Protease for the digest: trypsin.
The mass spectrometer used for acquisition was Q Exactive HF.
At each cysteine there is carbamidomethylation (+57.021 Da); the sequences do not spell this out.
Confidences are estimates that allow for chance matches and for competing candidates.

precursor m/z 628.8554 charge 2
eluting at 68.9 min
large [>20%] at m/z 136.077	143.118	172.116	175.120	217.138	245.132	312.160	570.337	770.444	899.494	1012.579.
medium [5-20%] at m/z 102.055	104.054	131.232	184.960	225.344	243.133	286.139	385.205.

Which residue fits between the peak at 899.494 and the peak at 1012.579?
Difference 113.085, in line with leucine or isoleucine (L/I) (residue mass 113.084).

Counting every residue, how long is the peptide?
The peptide is 11 residues long.

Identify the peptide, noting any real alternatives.
MIIESIPNALR
Confidence: confident

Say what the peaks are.
175.120: y1 +R
570.337: y5
770.444: y7 +SI
899.494: y8 +E
1012.579: y9 +I
245.132: b2 +MI
217.138: a2
243.133: int(IE)
102.055: immonium E
104.054: immonium M

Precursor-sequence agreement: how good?
The mass error is +0.3 ppm, as the calculated m/z is 628.8552.

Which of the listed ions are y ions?
y1, y5, y7, y8 and y9.

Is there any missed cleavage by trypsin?
Missed sites: 0.